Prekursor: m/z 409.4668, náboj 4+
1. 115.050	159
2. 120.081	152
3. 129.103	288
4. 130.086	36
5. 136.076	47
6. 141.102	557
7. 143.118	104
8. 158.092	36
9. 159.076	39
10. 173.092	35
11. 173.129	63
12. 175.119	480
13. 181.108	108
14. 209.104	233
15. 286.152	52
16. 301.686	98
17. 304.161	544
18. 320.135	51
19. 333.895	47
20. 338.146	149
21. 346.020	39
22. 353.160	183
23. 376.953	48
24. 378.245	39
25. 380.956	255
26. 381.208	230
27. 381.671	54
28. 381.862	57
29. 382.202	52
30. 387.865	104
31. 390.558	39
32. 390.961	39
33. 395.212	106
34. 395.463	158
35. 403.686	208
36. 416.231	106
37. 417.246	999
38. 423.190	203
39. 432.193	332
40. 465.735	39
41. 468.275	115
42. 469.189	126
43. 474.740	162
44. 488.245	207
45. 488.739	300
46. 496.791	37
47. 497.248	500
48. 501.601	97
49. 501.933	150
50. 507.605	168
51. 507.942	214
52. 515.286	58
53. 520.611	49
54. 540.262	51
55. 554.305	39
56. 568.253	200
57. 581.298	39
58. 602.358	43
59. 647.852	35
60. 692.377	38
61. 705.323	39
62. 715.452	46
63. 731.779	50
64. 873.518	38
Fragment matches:
mz,ion
158.092,y1-NH3
159.076,TG internal
175.119,y1
181.108,a2
209.104,b2
286.152,y2-H2O
304.161,y2
320.135,b3-H2O
338.146,b3
353.160,b6++
403.686,b7++
417.246,y3
423.190,b8-H2O++
432.193,b8++
469.189,b4
488.739,b9++
540.262,a5
568.253,b5
705.323,b6
Peptide: HAEMVHTGLK(gg)LER
Probability correct: 99%
Mass error: +1.4 ppm
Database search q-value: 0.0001
Source protein: Adenylyl cyclase-associated protein 1 (Cap1, P40124)

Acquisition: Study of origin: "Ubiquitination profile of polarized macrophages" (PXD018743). Species sampled: Mus musculus. Cleavage enzyme: trypsin. Instrument used: Q Exactive. Fragmentation used: HCD.